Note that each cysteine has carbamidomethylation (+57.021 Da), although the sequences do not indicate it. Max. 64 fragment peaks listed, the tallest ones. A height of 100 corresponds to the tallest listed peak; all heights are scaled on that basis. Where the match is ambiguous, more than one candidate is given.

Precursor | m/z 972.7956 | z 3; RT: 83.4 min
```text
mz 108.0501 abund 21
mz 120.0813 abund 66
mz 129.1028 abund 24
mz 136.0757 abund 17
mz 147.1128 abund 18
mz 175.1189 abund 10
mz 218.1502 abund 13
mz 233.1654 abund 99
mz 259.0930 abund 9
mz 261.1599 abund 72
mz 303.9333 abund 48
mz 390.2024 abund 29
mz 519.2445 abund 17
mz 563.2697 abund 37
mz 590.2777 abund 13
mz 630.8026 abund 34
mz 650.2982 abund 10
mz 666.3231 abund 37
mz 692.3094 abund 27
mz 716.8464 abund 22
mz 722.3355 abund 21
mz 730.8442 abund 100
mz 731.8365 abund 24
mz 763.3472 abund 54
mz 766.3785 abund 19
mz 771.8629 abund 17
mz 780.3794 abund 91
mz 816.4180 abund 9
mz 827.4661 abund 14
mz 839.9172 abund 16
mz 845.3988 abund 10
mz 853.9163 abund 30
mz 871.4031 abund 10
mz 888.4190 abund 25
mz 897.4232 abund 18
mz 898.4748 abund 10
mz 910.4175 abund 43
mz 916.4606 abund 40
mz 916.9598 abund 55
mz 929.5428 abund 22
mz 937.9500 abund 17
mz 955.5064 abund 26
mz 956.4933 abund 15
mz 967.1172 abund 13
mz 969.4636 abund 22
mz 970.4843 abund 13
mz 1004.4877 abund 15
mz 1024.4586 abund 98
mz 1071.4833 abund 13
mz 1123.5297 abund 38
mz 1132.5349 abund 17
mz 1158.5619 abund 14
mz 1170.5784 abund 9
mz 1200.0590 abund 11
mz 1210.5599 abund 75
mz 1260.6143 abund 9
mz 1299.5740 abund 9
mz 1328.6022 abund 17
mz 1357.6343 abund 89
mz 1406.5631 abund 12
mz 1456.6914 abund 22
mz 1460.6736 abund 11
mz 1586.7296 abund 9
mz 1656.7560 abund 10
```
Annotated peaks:
ion	m/z
y1	147.1128
y2	218.1502
y5	563.2697
y6	692.3094
y7	763.3472
y8	910.4175
y9	1024.4586
y10	1123.5297
y11	1210.5599
y12	1357.6343
y13	1456.6914
y15	1656.7560
y23++	1328.6022
b2	261.1599
b3	390.2024
b4	519.2445
b5	590.2777
b9	1132.5349
b10	1260.6143
b10++	630.8026
b11++	666.3231
b12	1460.6736
b12++	730.8442
b13++	780.3794
b14++	853.9163
b15++	897.4232
y1-H2O	129.1028
b12-NH3++	722.3355
b13-NH3++	771.8629
b14-NH3++	845.3988
b15-H2O++	888.4190
b16-H2O++	937.9500
a2	233.1654
precursor-NH3+++	967.1172
int(EE)	259.0930
Imm-F	120.0813
Imm-Y	136.0757
First choice: FLEEAKNHYQAEVFSVNFAESEEAK [secure, 99%]
PTMs: none
Elemental formula: C131H190N32O44
Calculated monoisotopic mass: 2915.3614 Da
Mass error: +1.2 ppm
Bond coverage: 18 of 24
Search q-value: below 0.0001
Order not fixed by the main ion series: F1-L2, K6-Y9, S21-E23

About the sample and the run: Sample species: Mus musculus. The sample: genotype: wild type; health: healthy. Peptides were generated by digestion with trypsin. These are HCD spectra acquired on Q Exactive HF-X.